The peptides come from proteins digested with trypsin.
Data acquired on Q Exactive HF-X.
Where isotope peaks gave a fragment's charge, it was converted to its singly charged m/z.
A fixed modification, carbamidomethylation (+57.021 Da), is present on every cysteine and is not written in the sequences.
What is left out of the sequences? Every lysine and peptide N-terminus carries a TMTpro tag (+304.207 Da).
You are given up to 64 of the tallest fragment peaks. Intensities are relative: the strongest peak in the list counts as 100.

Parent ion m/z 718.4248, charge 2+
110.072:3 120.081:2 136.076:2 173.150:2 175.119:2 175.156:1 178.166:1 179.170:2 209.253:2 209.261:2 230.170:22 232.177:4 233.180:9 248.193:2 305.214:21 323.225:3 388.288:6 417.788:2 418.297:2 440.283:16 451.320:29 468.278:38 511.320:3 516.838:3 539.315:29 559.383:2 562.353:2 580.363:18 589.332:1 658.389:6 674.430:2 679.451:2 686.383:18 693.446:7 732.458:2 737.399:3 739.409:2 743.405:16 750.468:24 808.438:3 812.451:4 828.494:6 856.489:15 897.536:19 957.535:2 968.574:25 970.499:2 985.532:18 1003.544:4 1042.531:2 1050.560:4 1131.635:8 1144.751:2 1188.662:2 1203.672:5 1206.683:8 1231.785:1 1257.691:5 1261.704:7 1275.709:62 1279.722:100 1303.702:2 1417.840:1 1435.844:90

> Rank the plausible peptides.
* YAFGLEK, 99%

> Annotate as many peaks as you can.
| m/z | ion |
|---|---|
| 1435.844 | prec |
| 468.278 | b1 |
| 539.315 | b2 |
| 451.320 | y1 |
| 968.574 | y6 |
| 750.468 | y4 |
| 305.214 | cleaved tag |
| 897.536 | y5 |
| 686.383 | b3 |
| 580.363 | y2 |
| 985.532 | b6 |
| 440.283 | a1 |
| 743.405 | b4 |
| 856.489 | b5 |
| 693.446 | y3 |
| 658.389 | a3 |
| 828.494 | a5 |
| 511.320 | a2 |
| 957.535 | a6 |
| 136.076 | Y immonium |
| 562.353 | y2-H2O |
| 732.458 | y4-H2O |
| 120.081 | F immonium |

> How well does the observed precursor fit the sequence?
m/z calculated: 718.4257. Resulting error: -1.2 ppm.